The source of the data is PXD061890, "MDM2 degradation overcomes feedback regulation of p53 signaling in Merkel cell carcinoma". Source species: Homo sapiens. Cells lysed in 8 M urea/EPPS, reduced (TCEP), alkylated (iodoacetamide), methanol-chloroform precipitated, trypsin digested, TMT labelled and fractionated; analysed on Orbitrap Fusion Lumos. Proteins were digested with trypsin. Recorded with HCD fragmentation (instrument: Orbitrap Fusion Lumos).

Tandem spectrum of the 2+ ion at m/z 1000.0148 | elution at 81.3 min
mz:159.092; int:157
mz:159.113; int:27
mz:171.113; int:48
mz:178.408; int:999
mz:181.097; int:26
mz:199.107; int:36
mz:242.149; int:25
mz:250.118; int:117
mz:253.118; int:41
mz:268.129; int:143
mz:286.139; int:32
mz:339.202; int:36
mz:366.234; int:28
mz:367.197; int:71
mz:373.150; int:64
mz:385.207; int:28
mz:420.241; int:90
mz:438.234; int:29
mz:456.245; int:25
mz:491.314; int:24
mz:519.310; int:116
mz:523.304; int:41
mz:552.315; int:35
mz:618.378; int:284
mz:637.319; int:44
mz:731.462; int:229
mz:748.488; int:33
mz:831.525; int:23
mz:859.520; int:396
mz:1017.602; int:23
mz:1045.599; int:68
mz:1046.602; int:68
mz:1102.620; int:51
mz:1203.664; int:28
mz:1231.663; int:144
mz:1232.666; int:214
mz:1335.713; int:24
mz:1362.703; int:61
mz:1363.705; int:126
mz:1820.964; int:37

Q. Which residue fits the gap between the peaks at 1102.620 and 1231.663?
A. Spacing 129.043 -> glutamate (E), residue mass 129.043.

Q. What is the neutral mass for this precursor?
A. 1998.015 Da, calculated as (m/z − 1.00728) × 2.

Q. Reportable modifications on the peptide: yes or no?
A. Yes - a TMTpro tag on the N-terminus.

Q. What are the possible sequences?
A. (+304.21)-DVVLQWGEMPTSVAY [secure, 99%]

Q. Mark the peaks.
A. 159.09 [W immonium]; 171.11 [VA internal]; 181.10 [PT-H2O internal]; 199.11 [PT internal]; 242.15 [LQ internal]; 253.12 [y2]; 268.13 [PTS-H2O internal]; 286.14 [PTS internal]; 373.15 [WGE internal]; 385.21 [PTSV internal]; 420.24 [b1]; 456.25 [PTSVA internal]; 491.31 [a2]; 519.31 [b2]; 618.38 [b3]; 637.32 [y6]; 731.46 [b4]; 831.53 [a5]; 859.52 [b5]; 1017.60 [a6]; 1045.60 [b6]; 1046.60 [b6 iso1]; 1102.62 [b7]; 1203.66 [a8]; 1231.66 [b8]; 1232.67 [b8 iso1]; 1362.70 [b9]

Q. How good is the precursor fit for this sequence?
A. Theoretical m/z = 1000.0119, thus error = +2.9 ppm.